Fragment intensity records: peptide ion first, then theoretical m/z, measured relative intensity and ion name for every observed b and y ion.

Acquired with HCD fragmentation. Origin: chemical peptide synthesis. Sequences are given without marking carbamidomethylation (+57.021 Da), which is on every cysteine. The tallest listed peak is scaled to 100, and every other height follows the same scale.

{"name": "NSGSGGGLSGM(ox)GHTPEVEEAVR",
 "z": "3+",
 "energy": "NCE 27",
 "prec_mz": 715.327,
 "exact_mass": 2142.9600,
 "mz": [175.119, 202.082, 259.104, 345.224, 346.136, 403.157, 464.740, 474.267, 515.264, 603.310, 630.284, 702.378, 714.333, 757.849, 814.391, 831.421, 842.902, 871.412, 899.923, 928.473, 943.439, 971.950, 1015.466, 1029.521, 1166.580, 1223.601],
 "intensity": [9, 67, 22, 5, 16, 2, 6, 4, 8, 5, 4, 6, 24, 69, 19, 3, 32, 51, 86, 61, 64, 100, 11, 12, 4, 6],
 "ion": ["y1", "b2", "b3", "y3", "b4", "b5", "y8^2+", "y4", "y9^2+", "y5", "b8", "y6", "y13^2+", "y14^2+", "y15^2+", "y7", "y16^2+", "y17^2+", "y18^2+", "y8", "y19^2+", "y20^2+", "y21^2+", "y9", "y10", "y11"]}

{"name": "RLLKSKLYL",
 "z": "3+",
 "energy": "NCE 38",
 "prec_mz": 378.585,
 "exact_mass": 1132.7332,
 "mz": [132.102, 270.192, 295.165, 299.705, 363.753, 383.277, 420.295, 501.827, 511.371, 536.344, 598.404, 623.376, 726.498, 839.583],
 "intensity": [47, 100, 15, 5, 20, 53, 10, 2, 37, 3, 19, 2, 20, 2],
 "ion": ["y1", "b2", "y2", "b5^2+", "b6^2+", "b3", "b7^2+", "b8^2+", "b4", "y4", "b5", "y5", "b6", "b7"]}

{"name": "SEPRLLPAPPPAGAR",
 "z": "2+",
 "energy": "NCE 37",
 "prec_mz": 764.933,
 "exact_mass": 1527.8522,
 "mz": [175.119, 217.082, 333.190, 397.232, 432.751, 470.236, 471.267, 481.277, 529.803, 568.320, 583.320, 656.896, 665.373, 696.404, 736.410, 833.463, 864.494, 946.547, 961.547, 1059.631],
 "intensity": [11, 2, 2, 1, 2, 5, 2, 2, 1, 2, 3, 100, 10, 4, 3, 41, 15, 9, 1, 9],
 "ion": ["y1", "b2", "y7^2+", "b7^2+", "b8^2+", "b4", "y5", "b9^2+", "b10^2+", "y6", "b5", "y13^2+", "y7", "b6", "y8", "y9", "b8", "y10", "b9", "y11"]}

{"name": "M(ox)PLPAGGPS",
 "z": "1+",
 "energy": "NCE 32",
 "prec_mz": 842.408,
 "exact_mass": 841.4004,
 "mz": [203.103, 245.095, 260.124, 317.146, 358.180, 388.183, 455.232, 485.235, 526.269, 583.291, 598.320, 640.312, 695.372],
 "intensity": [11, 19, 3, 7, 31, 4, 2, 100, 5, 3, 9, 4, 3],
 "ion": ["y2", "b2", "y3", "y4", "b3", "y5", "b4", "y6", "b5", "b6", "y7", "b7", "y8"]}

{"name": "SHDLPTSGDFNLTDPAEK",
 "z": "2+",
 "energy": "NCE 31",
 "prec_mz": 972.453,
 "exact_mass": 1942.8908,
 "mz": [147.113, 225.098, 276.155, 340.125, 347.193, 444.245, 453.209, 559.272, 651.310, 660.320, 738.342, 746.352, 773.404, 887.447, 910.390, 928.937, 1034.515, 1171.501, 1206.564, 1284.585, 1293.596, 1394.643, 1491.696, 1500.660, 1604.780],
 "intensity": [4, 52, 7, 100, 2, 70, 53, 5, 3, 7, 2, 2, 4, 4, 6, 2, 10, 2, 6, 2, 6, 2, 38, 9, 2],
 "ion": ["y1", "b2", "y2", "b3", "y3", "y4", "b4", "y5", "b6", "y6", "b7", "y14^2+", "y7", "y8", "b9", "y17^2+", "y9", "b11", "y11", "b12", "y12", "y13", "y14", "b14", "y15"]}

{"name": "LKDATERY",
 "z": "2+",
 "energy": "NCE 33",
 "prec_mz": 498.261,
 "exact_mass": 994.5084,
 "mz": [182.081, 242.186, 338.182, 357.213, 441.719, 467.225, 568.273, 639.310, 754.337, 882.432],
 "intensity": [3, 7, 3, 4, 27, 1, 7, 24, 100, 8],
 "ion": ["y1", "b2", "y2", "b3", "y7^2+", "y3", "y4", "y5", "y6", "y7"]}

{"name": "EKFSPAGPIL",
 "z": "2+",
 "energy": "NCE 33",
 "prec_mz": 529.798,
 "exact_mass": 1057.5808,
 "mz": [132.102, 245.186, 258.145, 342.239, 359.182, 399.260, 405.213, 407.708, 492.245, 567.350, 589.298, 654.382, 660.335, 717.357, 814.409, 927.493],
 "intensity": [59, 10, 8, 24, 9, 15, 11, 15, 19, 32, 2, 5, 8, 100, 4, 18],
 "ion": ["y1", "y2", "b2", "y3", "b7^2+", "y4", "b3", "b8^2+", "b4", "y6", "b5", "y7", "b6", "b7", "b8", "b9"]}

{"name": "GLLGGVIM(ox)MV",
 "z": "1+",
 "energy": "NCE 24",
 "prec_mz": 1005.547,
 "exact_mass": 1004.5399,
 "mz": [396.162, 497.308, 509.246, 608.315, 610.392, 665.336, 722.358, 757.428, 835.442, 888.468],
 "intensity": [26, 60, 67, 4, 74, 10, 42, 76, 41, 100],
 "ion": ["y3", "b6", "y4", "y5", "b7", "y6", "y7", "b8", "y8", "b9"]}

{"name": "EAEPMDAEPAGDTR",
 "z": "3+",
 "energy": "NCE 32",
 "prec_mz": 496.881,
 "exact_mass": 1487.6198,
 "mz": [175.119, 201.087, 276.167, 308.656, 330.130, 391.194, 427.182, 448.215, 519.252, 558.223, 580.256, 616.305, 673.250, 744.287, 816.385, 873.329, 931.412, 1062.452],
 "intensity": [7, 12, 3, 100, 6, 3, 3, 45, 43, 2, 7, 96, 16, 22, 3, 8, 6, 3],
 "ion": ["y1", "b2", "y2", "y6^2+", "b3", "y3", "b4", "y4", "y5", "b5", "y11^2+", "y6", "b6", "b7", "y8", "b8", "y9", "y10"]}

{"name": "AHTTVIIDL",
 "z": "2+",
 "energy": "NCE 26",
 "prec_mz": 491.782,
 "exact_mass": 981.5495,
 "mz": [132.102, 209.103, 247.129, 310.151, 312.179, 360.213, 368.721, 411.199, 426.235, 510.267, 623.351, 736.435, 851.462],
 "intensity": [35, 7, 80, 5, 3, 8, 3, 6, 1, 49, 100, 35, 35],
 "ion": ["y1", "b2", "y2", "b3", "b6^2+", "y3", "b7^2+", "b4", "b8^2+", "b5", "b6", "b7", "b8"]}

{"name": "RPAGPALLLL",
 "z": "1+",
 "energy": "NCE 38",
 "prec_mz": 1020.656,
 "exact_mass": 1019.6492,
 "mz": [254.161, 325.198, 382.220, 550.310, 663.394, 776.478, 889.562],
 "intensity": [54, 32, 26, 28, 23, 36, 100],
 "ion": ["b2", "b3", "b4", "b6", "b7", "b8", "b9"]}